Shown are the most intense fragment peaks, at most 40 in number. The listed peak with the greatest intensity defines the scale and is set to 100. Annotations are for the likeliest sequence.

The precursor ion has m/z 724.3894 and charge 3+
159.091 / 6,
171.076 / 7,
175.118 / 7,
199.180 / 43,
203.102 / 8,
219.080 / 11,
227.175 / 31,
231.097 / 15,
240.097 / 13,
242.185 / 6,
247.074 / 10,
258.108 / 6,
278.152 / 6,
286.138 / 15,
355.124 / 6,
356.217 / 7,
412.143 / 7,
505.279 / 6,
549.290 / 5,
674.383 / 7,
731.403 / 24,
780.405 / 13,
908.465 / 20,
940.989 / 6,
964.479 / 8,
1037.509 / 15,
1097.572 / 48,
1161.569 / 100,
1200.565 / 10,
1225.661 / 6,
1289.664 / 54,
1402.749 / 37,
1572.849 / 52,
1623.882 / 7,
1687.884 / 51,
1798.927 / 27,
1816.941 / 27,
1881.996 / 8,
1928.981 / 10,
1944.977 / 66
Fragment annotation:
mz,ion
175.118,y1+ +R
674.383,y6+
731.403,y7+ +G
1161.569,y10+ +PWM[Oxidation]
1289.664,y11+ +K
1402.749,y12+ +I
1572.849,y14+ +GI
1687.884,y15+ +D
908.465,y16++ +Q
1944.977,y17+ +E
227.175,b2+ +LL
356.217,b3+ +E
1097.572,y10-CH4SO+
1225.661,y11-CH4SO+
1623.882,y15-CH4SO+
1798.927,y16-NH3+
964.479,y17-NH3++
199.180,a2+
240.097,internal EQ-H2O
242.185,internal IK
258.108,internal EQ
286.138,internal DGI
159.091,imm W
Putative IDs:
* LLEQDGIIKPWM[Oxidation]GGEISLR (prob. 90%)
* LLEQDGIIKPW[Oxidation]MGGEISLR (prob. 5%)
Same sequence; the site is what is uncertain.
Molecular formula: C97H159N25O29S
Precursor error: +0.3 ppm
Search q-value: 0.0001

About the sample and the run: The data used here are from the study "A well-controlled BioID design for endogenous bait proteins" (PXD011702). Organism of origin: Homo sapiens. Sample conditions: strain: HCT116; material: cells; treatment: doxorubicin and biotin; dose: doxorubicin 1 µM; biotin 50 µM; time: 24 h; medium: McCoy's 5A with dialyzed FBS; extract: streptavidin enrichment of biotinylated proteins. For digestion, trypsin was used. Measured on Q Exactive. Processing: isotope clusters collapsed and converted to charge 1; other peaks left as measured.